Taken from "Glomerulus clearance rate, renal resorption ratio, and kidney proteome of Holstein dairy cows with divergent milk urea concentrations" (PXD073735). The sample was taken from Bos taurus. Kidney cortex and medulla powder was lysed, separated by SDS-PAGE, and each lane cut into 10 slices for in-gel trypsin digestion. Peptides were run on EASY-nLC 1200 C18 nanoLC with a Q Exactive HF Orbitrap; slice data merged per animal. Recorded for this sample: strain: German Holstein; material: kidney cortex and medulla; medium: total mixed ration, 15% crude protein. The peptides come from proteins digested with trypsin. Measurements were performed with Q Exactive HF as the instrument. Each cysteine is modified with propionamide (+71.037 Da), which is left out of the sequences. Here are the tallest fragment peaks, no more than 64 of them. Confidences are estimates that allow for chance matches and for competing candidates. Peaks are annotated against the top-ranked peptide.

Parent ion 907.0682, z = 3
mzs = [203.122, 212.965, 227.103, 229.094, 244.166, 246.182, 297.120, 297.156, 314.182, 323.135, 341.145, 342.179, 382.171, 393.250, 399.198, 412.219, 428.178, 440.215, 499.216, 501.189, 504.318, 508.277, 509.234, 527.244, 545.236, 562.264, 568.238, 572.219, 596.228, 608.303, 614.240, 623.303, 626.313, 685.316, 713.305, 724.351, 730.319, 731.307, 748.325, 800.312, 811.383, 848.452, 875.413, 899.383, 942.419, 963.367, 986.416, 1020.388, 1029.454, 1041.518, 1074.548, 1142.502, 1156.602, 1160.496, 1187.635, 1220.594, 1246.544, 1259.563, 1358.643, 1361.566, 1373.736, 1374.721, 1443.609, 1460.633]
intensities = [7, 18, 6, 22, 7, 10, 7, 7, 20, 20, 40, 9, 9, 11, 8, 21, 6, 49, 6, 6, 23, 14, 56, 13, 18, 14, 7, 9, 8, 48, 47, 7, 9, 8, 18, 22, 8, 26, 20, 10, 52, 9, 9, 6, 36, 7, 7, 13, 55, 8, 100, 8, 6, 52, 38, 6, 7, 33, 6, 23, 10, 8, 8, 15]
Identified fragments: y_9 (1029.454), y_7 (811.383), y_10 (1160.496), PSDQAD internal (614.240), y_8 (942.419), y_11 (1259.563), b_8-NH3 (731.307), b_14 (1361.566), b_3 (229.094), y_6 (724.351), a_4 (314.182), b_8 (748.325), b_6-NH3 (545.236), b_15 (1460.633), y_4 (508.277), b_6 (562.264), y_3 (393.250), y_2 (246.182), b_4 (342.179), b_5-NH3 (382.171), b_8-H2O (730.319), b_5 (399.198), b_15-NH3 (1443.609), y_5 (623.303), b_13 (1246.544), PSDQA internal (499.216), y_12 (1358.643), PSDQ internal (428.178), EP internal (227.103)
First choice: GGNIGYGEPSDQADVVMSMSTDDFVK
Reliability: almost certain
Error: +1.4 ppm
Bond coverage: 17 of 25
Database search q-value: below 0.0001
Source protein: Hydroxysteroid dehydrogenase-like protein 2 (HSDL2, A4FUZ6)